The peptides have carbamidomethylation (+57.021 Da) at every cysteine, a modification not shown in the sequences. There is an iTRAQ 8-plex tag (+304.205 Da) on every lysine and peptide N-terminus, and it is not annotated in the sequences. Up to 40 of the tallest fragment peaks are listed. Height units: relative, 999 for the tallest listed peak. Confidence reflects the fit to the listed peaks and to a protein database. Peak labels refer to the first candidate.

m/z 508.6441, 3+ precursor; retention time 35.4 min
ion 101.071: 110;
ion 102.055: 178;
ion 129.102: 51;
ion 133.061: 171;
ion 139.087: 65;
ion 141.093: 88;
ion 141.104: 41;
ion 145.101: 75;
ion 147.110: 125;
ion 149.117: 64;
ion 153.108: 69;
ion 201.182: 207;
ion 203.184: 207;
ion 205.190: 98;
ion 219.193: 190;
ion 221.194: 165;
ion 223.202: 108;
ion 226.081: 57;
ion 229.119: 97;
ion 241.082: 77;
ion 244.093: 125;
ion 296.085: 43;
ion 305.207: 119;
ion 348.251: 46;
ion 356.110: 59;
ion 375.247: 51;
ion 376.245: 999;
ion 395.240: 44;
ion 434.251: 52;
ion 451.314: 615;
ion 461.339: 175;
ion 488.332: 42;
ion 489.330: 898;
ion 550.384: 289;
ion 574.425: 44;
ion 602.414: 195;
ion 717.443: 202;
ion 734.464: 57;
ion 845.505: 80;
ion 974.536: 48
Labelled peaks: 451.31 is y1, 550.38 is y2, 376.25 is b1, 489.33 is b2, 602.41 is b3, 717.44 is b4, 845.51 is b5, 974.54 is b6, 395.24 is y4-H2O²⁺, 348.25 is a1, 461.34 is a2, 574.43 is a3, 229.12 is int(ID), 244.09 is int(DQ), 101.07 is imm. Q, 102.06 is imm. E
Putative IDs:
* ALIDQEVK (0.99)
Calculated monoisotopic mass: 1522.9180 Da; Error: -4.9 ppm; Intensity explained: 65%; Cleavages seen: 7 of 7; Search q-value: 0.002; Stretches of unproven order: none

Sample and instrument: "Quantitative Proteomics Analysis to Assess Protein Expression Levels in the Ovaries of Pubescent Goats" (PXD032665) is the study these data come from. Organism: Capra hircus. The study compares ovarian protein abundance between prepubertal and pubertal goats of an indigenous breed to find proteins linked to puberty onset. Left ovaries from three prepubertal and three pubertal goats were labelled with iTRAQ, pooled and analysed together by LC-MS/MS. Sample details: strain: Anhui white goat; material: ovary; itraq mix: prepubertal and pubertal ovaries. Peptides were generated by digestion with trypsin. Instrument used: Q Exactive HF.